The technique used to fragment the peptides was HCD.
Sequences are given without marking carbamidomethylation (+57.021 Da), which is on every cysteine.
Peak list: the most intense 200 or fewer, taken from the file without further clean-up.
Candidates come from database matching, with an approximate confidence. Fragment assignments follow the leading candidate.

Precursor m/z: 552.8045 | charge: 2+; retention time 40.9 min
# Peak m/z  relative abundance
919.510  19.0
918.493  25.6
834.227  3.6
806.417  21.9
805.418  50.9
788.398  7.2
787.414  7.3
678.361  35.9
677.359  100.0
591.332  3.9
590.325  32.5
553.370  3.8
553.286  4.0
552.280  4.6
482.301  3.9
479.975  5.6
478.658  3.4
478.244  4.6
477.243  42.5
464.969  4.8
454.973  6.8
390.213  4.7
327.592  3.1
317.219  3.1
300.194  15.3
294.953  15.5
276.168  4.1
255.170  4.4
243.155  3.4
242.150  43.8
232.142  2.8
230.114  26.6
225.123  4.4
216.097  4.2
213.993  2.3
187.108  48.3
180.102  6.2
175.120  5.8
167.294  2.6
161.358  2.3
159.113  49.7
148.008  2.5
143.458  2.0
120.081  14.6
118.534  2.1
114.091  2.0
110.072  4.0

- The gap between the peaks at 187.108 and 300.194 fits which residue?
  That is a gap of 113.086, so it matches leucine or isoleucine (L/I) (residue mass 113.084).

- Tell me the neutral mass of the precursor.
  1103.594 Da, calculated as (m/z − 1.00728) × 2.

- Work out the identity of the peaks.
  y1 = 175.120 | y2 = 276.168 | y3 = 390.213 | y4 = 477.243 | y5 = 590.325 | y6 = 677.359 | y7 = 805.418 | y8 = 918.493 | b2 = 187.108 | b3 = 300.194 | y7-H2O = 787.414 | y7-NH3 = 788.398 | a2 = 159.113 | internal QS = 216.097 | internal IQ = 242.150 | internal IQ 13C = 243.155 | y4 13C = 478.244 | y5 13C = 591.332 | y6 13C = 678.361 | y7 13C = 806.417

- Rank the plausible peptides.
  SVIQSLSNTR (high, 99%)

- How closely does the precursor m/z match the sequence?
  Against the calculated m/z of 552.8040, the error is +0.9 ppm.

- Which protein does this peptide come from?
  Ubiquitin carboxyl-terminal hydrolase 19 (USP19, O94966), residues 510 to 519.

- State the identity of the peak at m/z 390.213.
  m/z 390.213 is identified as y3, representing the last 3 residues (NTR), charge 1+.